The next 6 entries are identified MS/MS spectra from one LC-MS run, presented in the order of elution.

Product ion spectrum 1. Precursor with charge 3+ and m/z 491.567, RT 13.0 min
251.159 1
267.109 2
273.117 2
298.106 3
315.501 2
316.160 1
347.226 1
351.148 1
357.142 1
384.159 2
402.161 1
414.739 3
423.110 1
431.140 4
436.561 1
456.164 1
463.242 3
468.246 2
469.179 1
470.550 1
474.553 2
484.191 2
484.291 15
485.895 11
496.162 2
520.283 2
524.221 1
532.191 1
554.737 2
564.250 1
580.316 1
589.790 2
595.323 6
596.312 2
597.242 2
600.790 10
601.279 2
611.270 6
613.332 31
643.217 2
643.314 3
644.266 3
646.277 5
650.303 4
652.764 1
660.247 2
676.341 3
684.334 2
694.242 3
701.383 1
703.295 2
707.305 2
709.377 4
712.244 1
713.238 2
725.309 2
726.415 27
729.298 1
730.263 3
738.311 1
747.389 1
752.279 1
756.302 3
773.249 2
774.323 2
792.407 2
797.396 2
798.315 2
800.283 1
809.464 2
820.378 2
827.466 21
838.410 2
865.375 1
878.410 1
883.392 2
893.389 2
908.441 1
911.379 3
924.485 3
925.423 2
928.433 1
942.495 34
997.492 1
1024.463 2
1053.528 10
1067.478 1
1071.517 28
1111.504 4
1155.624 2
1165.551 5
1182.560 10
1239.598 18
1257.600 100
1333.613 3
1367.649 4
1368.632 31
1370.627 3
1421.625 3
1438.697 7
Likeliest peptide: SQGEEDTLEHLSK
Match probability: 0.99
Monoisotopic mass: 1471.6791 Da; Residues whose order the peaks leave open: S1-Q2, L11-K13
Annotation:
ion	m/z
int EH	267.11
b3	273.12
y3	347.23
b4-H2O	384.16
b4	402.16
int GEED	431.14
y8-NH3^2	463.24
y4	484.29
p-NH3^3	485.90
b10-H2O^2	554.74
y5-H2O	595.32
y5-NH3	596.31
y10^2	600.79
b11-H2O^2	611.27
y5	613.33
y12-H2O^2	684.33
y6-NH3	709.38
y6	726.42
b7-NH3	730.26
y7-H2O	809.46
y7	827.47
y8-H2O	924.49
y8	942.50
y9-H2O	1053.53
y9	1071.52
y10-H2O	1182.56
y11-H2O	1239.60
y11	1257.60
y12-H2O	1367.65
y12-NH3	1368.63

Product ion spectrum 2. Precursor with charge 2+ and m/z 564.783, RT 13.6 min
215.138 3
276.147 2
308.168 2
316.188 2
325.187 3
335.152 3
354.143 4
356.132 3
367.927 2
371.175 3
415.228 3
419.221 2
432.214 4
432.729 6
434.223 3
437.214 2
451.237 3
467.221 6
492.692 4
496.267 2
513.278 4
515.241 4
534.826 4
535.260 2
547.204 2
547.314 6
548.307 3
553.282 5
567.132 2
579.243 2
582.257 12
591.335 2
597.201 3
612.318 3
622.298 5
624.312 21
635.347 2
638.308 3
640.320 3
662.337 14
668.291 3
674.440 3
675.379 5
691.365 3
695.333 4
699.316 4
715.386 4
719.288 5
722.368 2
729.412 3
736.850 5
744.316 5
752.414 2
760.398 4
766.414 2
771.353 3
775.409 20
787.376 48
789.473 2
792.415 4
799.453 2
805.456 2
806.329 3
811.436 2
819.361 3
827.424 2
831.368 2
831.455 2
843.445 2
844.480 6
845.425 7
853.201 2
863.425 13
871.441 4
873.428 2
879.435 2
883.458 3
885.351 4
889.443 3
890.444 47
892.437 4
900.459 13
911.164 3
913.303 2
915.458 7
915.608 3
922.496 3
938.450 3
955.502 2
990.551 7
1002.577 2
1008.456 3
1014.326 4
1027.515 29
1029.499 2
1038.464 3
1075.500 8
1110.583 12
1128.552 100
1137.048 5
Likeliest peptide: THDLDLVC(cam)R
Match probability: 0.99
Monoisotopic mass: 1127.5393 Da; Residues whose order the peaks leave open: C8-R9
Annotation:
ion	m/z
y2	335.15
b3	354.14
y3	434.22
y7-NH3^2	437.21
b4	467.22
y4	547.31
b5	582.26
y5	662.34
b6	695.33
y6	775.41
y7-NH3	873.43
y7	890.44
y8	1027.52
p	1128.55

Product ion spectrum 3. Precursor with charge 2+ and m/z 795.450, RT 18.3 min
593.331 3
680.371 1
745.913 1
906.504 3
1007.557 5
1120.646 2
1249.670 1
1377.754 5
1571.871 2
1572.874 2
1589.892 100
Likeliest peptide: VLEQLTGQKPVYSK
Match probability: 0.90
Monoisotopic mass: 1588.8825 Da; Residues whose order the peaks leave open: E3-Q4, G7-K9, P10-K14
Annotation:
ion	m/z
y5	593.33
y12-H2O^2	680.37
y13^2	745.91
y8	906.50
y9	1007.56
y10	1120.65
y12	1377.75
p	1589.89

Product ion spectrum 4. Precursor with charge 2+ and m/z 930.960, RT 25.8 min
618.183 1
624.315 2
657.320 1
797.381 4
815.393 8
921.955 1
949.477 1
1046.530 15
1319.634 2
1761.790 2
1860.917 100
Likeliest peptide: IGVSNADSAPPEVNSFTR
Match probability: 0.90
Monoisotopic mass: 1859.9014 Da; Residues whose order the peaks leave open: I1-A6, S8-A9, P11-V13, N14-R18
Annotation:
ion	m/z
y5	624.32
b7	657.32
b9-H2O	797.38
b9	815.39
p-H2O^2	921.96
y8	949.48
y9	1046.53
y12	1319.63
p	1860.92

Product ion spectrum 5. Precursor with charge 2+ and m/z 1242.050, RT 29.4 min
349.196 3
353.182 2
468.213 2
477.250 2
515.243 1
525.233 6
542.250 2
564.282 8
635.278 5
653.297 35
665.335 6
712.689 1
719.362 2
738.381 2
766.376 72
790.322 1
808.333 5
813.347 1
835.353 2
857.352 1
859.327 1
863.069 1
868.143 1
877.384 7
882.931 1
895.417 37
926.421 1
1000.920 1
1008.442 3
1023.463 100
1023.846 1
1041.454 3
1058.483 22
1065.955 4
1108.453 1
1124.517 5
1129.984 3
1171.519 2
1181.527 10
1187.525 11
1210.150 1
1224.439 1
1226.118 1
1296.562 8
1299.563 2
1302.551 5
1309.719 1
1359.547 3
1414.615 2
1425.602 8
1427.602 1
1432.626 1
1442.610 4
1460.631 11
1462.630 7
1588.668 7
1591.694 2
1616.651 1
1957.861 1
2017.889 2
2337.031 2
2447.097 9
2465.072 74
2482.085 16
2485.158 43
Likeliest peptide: (pyro)-QLQDGQIEYEDGTPC(cam)TTSQMAK
Match probability: 0.98
Monoisotopic mass: 2482.0628 Da; Residues whose order the peaks leave open: Q1-L2, C15-T16, M20-K22
Annotation:
ion	m/z
y3	349.20
b3	353.18
b4	468.21
y4	477.25
b5	525.23
y5	564.28
b6-H2O	635.28
b6	653.30
y6	665.34
a7	738.38
b7	766.38
b8	895.42
y8	926.42
y18^2	1008.44
y9	1023.46
b9-NH3	1041.45
b9	1058.48
y19^2	1065.96
y10	1124.52
y20^2	1129.98
y11	1181.53
b10	1187.53
y12	1296.56
b11	1302.55
y13	1425.60
a13	1432.63
b13-H2O	1442.61
b13	1460.63
y14	1588.67

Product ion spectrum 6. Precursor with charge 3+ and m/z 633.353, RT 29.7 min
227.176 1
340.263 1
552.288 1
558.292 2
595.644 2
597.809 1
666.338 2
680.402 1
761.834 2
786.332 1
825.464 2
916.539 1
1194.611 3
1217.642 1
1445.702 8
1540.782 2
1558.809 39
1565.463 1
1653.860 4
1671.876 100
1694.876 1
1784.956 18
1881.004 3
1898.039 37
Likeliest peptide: LLILNHPDTGGSTFLATK
Match probability: 0.90
Monoisotopic mass: 1897.0309 Da; Source protein: J domain-containing protein (L914_01744, W2LW59); Residues whose order the peaks leave open: P7-D8, T9-S12, T13-K18
Annotation:
ion	m/z
b2	227.18
b3	340.26
y12^2	597.81
y13^2	666.34
y6	680.40
b8	916.54
y12	1194.61
y14	1445.70
y15-H2O	1540.78
y15	1558.81
y16-H2O	1653.86
y16	1671.88
y17	1784.96

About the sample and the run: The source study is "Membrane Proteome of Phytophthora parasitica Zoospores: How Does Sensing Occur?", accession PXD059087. Organism of origin: Phytophthora nicotianae. Recorded for this sample: material: zoospore flagella membrane fraction; time: zoospore stage; medium: V8 liquid medium, then 2% water agar for 7 days, zoospores released in water; extract: membrane-enriched (Mem-PER), SDS-PAGE gel band in-gel tryptic digest. The digesting enzyme was trypsin. What were the spectra measured on? timsTOF Pro.